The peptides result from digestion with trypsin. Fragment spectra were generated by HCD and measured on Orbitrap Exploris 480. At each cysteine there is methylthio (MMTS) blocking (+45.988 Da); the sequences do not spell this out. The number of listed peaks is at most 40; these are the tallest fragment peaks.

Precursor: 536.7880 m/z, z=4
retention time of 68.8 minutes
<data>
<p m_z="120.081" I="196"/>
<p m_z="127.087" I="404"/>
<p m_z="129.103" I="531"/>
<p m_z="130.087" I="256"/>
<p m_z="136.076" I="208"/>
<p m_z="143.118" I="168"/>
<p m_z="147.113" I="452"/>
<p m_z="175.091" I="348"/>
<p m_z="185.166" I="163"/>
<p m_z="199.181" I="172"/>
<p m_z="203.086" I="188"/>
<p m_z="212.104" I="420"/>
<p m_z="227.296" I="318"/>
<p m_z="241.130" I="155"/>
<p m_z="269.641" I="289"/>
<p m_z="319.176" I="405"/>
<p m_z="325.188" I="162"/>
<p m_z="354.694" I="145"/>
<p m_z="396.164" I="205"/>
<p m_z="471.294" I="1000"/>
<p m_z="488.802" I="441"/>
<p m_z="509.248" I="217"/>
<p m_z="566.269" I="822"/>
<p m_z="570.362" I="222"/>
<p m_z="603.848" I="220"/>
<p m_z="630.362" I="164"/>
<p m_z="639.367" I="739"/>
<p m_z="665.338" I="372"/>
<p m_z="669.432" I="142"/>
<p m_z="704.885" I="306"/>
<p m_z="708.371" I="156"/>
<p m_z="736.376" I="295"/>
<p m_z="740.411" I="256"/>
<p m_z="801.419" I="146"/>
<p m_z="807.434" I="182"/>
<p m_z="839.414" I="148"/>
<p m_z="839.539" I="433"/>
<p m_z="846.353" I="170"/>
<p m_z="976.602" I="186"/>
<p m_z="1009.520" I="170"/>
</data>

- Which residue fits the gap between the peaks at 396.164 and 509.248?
  The separation is 113.084, consistent with leucine or isoleucine (L/I) at residue mass 113.084.

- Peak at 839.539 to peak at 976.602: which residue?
  The gap comes to 137.063. The residue that fits is histidine (H), residue mass 137.059.

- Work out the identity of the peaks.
  147.113 y1, 471.294 y4, 570.362 y5, 669.432 y6, 839.539 y8, 976.602 y9, 488.802 y9^2, 603.848 y11^2, 639.367 y12^2, 704.885 y13^2, 740.411 y14^2, 396.164 b4, 509.248 b5, 566.269 b6, 665.338 b7, 736.376 b8, 129.103 y1-18, 130.087 y1-17, 630.362 y12-18^2, 175.091 AM-28 internal, 203.086 AM internal, 212.104 PN internal, 325.188 PNI internal

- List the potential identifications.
  GSHNIGVAMATEHGLVVPNIK - 0.99

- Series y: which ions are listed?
  y1, y4, y5, y6, y8, y9, y11, y12, y13 and y14.